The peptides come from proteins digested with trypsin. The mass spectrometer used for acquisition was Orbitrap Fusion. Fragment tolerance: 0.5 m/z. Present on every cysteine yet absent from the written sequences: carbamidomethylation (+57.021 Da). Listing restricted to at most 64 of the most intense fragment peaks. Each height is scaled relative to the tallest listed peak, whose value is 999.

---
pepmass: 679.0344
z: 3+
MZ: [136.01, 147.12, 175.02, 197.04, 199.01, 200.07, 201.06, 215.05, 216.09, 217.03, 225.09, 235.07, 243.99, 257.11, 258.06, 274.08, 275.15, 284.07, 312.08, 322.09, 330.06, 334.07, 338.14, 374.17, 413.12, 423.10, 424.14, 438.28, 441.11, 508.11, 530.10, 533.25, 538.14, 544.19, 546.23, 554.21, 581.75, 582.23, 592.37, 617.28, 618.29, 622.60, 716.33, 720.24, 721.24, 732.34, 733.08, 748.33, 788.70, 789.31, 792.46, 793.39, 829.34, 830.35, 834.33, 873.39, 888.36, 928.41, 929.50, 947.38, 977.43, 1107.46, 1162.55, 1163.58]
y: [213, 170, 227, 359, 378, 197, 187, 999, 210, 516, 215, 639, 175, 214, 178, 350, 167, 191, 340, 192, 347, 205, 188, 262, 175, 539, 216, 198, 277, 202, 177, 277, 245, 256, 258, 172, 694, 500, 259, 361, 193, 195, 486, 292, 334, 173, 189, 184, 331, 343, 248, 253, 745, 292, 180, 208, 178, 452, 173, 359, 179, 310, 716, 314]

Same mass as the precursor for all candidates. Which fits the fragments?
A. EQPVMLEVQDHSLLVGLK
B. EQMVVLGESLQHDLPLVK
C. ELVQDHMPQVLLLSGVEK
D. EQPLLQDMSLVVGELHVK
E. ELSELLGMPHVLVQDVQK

Option E. In terms of matched b and y ions, the counts are 4 for A, 2 for B, 2 for C, 4 for D and 16 for E.

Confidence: almost certain, 98%
Matched peaks: 147.12 -> y1, 374.17 -> y3, 617.28 -> y5, 716.33 -> y6, 829.34 -> y7, 928.41 -> y8, 533.25 -> y9++, 1162.55 -> y10, 581.75 -> y10++, 732.34 -> y13++, 789.31 -> y14++, 330.06 -> b3, 873.39 -> b8, 1107.46 -> b10, 257.11 -> y2-H2O, 225.09 -> b2-H2O, 312.08 -> b3-H2O, 441.11 -> b4-H2O, 215.05 -> a2, 544.19 -> a5, 554.21 -> b10++ or b5-H2O, 618.29 -> y5 isotope, 830.35 -> y7 isotope, 929.50 -> y8 isotope, 1163.58 -> y10 isotope